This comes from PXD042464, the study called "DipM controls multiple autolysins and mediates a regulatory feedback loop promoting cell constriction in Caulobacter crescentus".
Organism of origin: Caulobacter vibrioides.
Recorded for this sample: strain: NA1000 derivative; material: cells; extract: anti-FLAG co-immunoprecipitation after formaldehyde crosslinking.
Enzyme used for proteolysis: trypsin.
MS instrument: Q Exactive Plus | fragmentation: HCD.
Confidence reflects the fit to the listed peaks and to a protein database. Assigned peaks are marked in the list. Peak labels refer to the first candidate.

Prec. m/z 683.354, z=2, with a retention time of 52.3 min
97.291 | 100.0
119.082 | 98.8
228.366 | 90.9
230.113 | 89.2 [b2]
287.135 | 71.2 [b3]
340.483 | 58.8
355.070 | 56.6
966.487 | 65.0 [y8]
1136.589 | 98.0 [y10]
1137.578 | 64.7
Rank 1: TQGIEALLDYSR (confidence 90%)
PTMs: none | Elemental formula: C59H96N16O21 | Monoisotopic mass: 1364.6936 Da | Matched intensity: 41% | From protein: Histidinol dehydrogenase (hisD, Q9A5V1) | Position in protein: 42-53 | Order not shown by the fragments: T1-Q2, E5-R12